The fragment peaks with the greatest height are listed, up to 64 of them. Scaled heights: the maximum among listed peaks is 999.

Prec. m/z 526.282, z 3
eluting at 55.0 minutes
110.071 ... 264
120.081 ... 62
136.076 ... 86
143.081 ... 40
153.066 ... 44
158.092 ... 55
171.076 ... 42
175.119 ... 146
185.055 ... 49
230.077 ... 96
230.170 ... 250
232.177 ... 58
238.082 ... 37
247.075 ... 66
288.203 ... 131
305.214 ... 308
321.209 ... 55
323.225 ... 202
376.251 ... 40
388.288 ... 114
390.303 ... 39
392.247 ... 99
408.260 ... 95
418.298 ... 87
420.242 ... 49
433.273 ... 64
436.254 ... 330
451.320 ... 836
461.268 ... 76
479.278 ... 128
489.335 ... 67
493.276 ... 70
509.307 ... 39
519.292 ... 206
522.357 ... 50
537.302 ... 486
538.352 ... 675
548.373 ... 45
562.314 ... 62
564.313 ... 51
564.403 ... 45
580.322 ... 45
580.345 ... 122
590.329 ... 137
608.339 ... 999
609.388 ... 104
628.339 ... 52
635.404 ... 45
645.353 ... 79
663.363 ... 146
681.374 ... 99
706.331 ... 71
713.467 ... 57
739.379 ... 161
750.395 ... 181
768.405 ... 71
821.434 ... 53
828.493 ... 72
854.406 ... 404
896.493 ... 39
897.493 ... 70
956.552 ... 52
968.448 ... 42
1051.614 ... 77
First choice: (+304.21)-MTAMDNASK(+304.21)
Confidence: secure
Modifications: a TMTpro tag on the N-terminus and a TMTpro tag on K9
Calculated monoisotopic mass: 1575.8246 Da
Share of listed intensity explained: 58%
Bond coverage: 8 of 8
Protein match: ATP synthase F(1) complex subunit gamma, mitochondrial (Atp5f1c, Q91VR2)
Residues: 254-262
Organism: Mus musculus
Observed mass: 1575.824 Da
Stretches of unproven order: none
Ion assignments: DN internal = 230.077, MD internal = 247.075, whole tag = 305.214, a(1) = 408.260, b(1) = 436.254, y(1) = 451.320, a(2) = 509.307, b(2)-H2O = 519.292, b(2) = 537.302, y(2) = 538.352, a(3) = 580.345, b(3)-H2O = 590.329, b(3) = 608.339, y(3) = 609.388, b(4) = 739.379, y(5)-NH3 = 821.434, b(5) = 854.406, b(6) = 968.448

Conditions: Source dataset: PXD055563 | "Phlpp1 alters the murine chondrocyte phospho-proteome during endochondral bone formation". The sample derives from Mus musculus. The sample: material: chondrocytes; extract: total protein (unenriched); fraction: 08. Enzyme: trypsin. The instrument was Orbitrap Fusion Lumos.